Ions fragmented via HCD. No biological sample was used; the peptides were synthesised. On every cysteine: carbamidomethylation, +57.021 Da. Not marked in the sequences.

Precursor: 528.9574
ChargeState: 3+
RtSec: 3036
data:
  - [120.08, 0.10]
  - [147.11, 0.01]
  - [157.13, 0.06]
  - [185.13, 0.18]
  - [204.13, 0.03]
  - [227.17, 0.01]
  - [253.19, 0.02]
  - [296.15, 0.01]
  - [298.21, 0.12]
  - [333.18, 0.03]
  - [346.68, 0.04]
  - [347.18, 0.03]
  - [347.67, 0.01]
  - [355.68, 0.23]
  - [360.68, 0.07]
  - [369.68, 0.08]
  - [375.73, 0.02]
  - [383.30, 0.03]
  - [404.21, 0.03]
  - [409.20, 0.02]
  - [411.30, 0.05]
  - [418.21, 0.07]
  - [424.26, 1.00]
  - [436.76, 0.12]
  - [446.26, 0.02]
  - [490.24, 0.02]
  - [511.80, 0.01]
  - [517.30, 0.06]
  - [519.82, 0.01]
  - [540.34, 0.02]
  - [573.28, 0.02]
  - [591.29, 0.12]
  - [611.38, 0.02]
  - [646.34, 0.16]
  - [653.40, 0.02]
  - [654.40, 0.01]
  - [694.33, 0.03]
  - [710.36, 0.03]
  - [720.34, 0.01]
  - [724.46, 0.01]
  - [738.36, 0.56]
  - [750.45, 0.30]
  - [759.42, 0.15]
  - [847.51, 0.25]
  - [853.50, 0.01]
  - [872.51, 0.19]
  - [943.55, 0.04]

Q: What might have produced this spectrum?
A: FRGETFPPFIVFK
Confidence: secure, 99%

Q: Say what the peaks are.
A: 120.08 imm. F; 147.11 y1; 296.15 b5 2+; 360.68 b6-H2O 2+; 369.68 b6 2+; 375.73 y6 2+; 409.20 b7-H2O 2+; 418.21 b7 2+; 424.26 y7 2+; 490.24 b4; 573.28 b5-H2O; 591.29 b5; 646.34 b11 2+; 653.40 y5; 710.36 a6; 720.34 b6-H2O; 738.36 b6; 750.45 y6; 847.51 y7

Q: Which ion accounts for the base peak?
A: The ion at m/z 424.26 is y7 2+, corresponding to the last 7 residues (PPFIVFK), charge 2+.

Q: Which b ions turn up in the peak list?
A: b4, b5, b6, b7 and b11.

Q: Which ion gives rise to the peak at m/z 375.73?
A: The ion y6 2+ gives the peak at m/z 375.73; it corresponds to the last 6 residues (PFIVFK), charge 2+.